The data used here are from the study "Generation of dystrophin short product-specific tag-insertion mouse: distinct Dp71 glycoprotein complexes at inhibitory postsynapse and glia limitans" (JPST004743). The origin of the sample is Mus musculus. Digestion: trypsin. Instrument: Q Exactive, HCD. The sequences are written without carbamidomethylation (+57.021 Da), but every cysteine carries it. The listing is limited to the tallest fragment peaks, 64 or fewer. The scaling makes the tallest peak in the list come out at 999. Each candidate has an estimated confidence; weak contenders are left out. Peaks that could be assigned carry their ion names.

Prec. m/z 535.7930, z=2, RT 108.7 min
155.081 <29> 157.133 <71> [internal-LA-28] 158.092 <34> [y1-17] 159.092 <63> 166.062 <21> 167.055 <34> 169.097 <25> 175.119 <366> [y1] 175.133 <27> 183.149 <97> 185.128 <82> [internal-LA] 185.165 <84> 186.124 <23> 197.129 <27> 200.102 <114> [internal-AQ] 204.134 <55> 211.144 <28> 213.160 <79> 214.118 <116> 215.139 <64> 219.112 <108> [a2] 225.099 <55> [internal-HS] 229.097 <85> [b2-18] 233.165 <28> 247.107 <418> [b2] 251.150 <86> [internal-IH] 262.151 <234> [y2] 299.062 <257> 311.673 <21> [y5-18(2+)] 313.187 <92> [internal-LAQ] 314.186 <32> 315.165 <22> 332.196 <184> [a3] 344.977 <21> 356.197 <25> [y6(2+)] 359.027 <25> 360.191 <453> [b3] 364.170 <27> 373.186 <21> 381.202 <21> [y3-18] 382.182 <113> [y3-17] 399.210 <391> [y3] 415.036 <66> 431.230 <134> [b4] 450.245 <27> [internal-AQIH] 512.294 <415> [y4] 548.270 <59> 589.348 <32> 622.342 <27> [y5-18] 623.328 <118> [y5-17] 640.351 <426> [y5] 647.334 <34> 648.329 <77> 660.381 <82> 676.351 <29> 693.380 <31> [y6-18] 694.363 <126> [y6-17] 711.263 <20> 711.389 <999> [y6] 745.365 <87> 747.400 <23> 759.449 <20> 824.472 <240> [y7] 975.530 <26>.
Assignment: (+27.99)-AFLAQIHSR
Posterior probability: 90%
Modified residues: formylation on the N-terminus
Elemental formula: C48H75N15O13
Theoretical neutral mass: 1069.5669 Da
Backbone bonds with an ion: 7 of 8
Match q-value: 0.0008
Organism: Mus musculus
Order not shown by the fragments: A1-F2